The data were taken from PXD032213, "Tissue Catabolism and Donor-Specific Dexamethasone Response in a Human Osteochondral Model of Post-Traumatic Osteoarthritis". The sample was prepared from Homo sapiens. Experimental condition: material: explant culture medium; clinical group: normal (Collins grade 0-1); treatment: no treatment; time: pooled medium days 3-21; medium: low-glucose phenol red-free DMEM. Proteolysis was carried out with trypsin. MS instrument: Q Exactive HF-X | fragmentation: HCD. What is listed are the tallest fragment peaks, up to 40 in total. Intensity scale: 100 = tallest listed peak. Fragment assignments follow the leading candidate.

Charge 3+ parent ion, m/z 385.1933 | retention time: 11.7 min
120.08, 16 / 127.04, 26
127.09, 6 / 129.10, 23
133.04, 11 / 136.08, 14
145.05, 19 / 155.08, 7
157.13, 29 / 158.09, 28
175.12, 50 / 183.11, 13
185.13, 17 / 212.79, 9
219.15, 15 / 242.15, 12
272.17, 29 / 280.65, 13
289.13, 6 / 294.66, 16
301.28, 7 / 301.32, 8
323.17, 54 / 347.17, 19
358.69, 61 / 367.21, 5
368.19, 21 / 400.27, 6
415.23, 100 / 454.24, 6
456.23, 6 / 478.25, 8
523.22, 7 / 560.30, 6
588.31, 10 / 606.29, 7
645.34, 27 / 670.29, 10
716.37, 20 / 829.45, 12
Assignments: y7^2+ (358.69) | y6^2+ (323.17) | y1 (175.12) | y1-17 (158.09) | y6 (645.34) | y7 (716.37) | y3 (347.17) | y5^2+ (294.66) | y5 (588.31) | b2 (155.08) | a2 (127.09)
Leading candidate: GPPGEAGP(ox)KGDR
Reliability: more likely than not, 75%
Neutral mass: 1152.558 Da